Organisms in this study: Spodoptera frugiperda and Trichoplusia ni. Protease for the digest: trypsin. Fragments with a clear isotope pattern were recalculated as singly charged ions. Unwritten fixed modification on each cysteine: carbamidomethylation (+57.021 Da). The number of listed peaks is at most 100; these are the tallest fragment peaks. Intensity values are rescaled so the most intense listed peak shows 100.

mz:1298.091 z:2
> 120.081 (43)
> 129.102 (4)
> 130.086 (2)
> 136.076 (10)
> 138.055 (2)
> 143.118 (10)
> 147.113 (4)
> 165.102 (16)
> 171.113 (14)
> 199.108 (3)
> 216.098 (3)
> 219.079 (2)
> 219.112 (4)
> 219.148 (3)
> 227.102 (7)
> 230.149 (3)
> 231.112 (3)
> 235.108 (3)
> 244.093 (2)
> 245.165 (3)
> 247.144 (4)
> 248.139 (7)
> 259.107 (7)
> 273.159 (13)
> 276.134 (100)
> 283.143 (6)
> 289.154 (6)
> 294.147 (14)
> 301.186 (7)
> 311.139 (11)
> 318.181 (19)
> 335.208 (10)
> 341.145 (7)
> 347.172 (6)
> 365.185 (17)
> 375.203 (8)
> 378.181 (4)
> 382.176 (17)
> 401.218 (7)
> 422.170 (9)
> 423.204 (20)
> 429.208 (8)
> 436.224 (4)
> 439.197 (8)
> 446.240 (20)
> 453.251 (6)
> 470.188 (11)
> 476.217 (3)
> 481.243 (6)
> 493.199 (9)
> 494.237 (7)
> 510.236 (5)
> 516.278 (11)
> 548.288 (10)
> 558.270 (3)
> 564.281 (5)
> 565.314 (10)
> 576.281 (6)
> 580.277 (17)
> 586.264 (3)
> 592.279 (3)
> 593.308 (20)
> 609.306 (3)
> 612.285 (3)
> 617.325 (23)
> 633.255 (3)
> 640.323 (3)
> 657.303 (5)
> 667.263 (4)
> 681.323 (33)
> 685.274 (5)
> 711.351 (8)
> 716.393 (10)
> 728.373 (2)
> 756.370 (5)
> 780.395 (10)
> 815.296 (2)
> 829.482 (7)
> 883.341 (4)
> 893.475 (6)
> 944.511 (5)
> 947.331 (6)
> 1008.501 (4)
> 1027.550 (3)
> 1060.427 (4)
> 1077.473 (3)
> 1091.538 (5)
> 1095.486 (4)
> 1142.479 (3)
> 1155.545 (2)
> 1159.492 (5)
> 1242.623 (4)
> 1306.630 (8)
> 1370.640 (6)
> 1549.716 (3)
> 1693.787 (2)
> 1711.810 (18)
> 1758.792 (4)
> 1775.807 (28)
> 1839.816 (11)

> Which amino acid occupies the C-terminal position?
Lysine, written K.

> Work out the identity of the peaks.
120.081 -> imm F, 129.102 -> y1-H2O, 130.086 -> y1-NH3, 136.076 -> imm Y, 143.118 -> a2, 147.113 -> y1, 171.113 -> b2, 230.149 -> y2-CH4SO, 294.147 -> y2, 301.186 -> y3-CH4SO, 318.181 -> b3, 341.145 -> PEN internal, 347.172 -> y3-H2O, 365.185 -> y3, 375.203 -> VFQ internal, 423.204 -> FQF internal, 439.197 -> QFY internal, 446.240 -> b4, 470.188 -> PENE internal, 476.217 -> y4-NH3, 516.278 -> y5-CH4SO, 565.314 -> a5, 576.281 -> b5-NH3, 580.277 -> y5, 586.264 -> FQFY internal, 593.308 -> b5, 617.325 -> y6-CH4SO, 681.323 -> y6, 685.274 -> PENESQ internal, 716.393 -> y7-CH4SO, 728.373 -> a6, 756.370 -> b6, 780.395 -> y7, 829.482 -> y8-CH4SO, 893.475 -> y8, 1008.501 -> y9, 1091.538 -> y10-CH4SO, 1155.545 -> y10, 1306.630 -> y12-CH4SO, 1370.640 -> y12, 1549.716 -> y14-CH4SO, 1775.807 -> y16-CH4SO, 1839.816 -> y16

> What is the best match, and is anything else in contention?
AVFQFYPENESQM[Oxidation]DLVTSQAM[Oxidation]K
Estimated confidence: very strong, 99%
Lower-ranked matches: -

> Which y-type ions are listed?
y1, y2, y3, y5, y6, y7, y8, y9, y10, y12 and y16.

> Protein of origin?
18S rRNA (guanine-N(7))-methyltransferase (LOC118275219, A0A2H1W1V4, Spodoptera frugiperda), residues 156 to 177.

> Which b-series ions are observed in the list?
b2, b3, b4, b5 and b6.